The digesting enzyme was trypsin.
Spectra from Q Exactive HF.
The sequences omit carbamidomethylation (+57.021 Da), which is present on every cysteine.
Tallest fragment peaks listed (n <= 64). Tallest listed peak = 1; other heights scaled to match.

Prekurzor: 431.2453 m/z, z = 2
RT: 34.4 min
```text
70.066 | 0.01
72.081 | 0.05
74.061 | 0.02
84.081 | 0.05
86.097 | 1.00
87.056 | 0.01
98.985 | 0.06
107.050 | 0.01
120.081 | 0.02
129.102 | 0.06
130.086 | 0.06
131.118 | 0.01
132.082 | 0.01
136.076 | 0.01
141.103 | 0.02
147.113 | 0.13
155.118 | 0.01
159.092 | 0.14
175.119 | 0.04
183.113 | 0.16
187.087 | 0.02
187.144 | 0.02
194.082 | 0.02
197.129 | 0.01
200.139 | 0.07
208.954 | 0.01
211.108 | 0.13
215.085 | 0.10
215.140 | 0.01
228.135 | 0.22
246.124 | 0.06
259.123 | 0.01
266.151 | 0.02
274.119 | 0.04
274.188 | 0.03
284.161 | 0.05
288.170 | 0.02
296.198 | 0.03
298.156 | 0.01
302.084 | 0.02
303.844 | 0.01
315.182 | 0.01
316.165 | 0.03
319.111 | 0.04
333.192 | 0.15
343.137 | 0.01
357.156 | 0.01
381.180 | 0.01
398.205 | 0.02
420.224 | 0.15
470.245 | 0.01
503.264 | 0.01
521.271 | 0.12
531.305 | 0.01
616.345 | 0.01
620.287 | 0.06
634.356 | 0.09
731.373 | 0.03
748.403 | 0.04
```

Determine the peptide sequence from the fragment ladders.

Precursor: m/z 431.2453; charge: 2+; neutral mass: 860.476 Da.

The y-ion series, read from the C-terminus, with a start of 19.018 (water plus a proton):
y1 147.113: +128.095 = K
y2 333.192: +186.079 = W
y3 420.224: +87.032 = S
y4 521.271: +101.047 = T
y5 634.356: +113.085 = L/I
y6 748.403: +114.047 = N
Delta (MH+ - last y): 113.08 = L/I

The assignment is LNLTSWK, and calculation gives its mass as 860.476 Da. These steps cannot tell L from I.

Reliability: very strong
Assignments: 74.061 immonium T, 84.081 immonium K-NH3, 86.097 immonium L/I, 87.056 immonium N, 129.102 y1-H2O, 130.086 y1-NH3, 147.113 y1, 159.092 immonium W, 187.144 internal-LT-CO, 197.129 internal-LT-H2O, 200.139 a2, 211.108 b2-NH3, 215.140 internal-LT, 228.135 b2, 246.124 internal-SW-CO, 274.119 internal-SW, 315.182 y2-H2O, 316.165 y2-NH3, 333.192 y2, 420.224 y3, 503.264 y4-H2O, 521.271 y4, 616.345 y5-H2O, 634.356 y5, 731.373 y6-NH3, 748.403 y6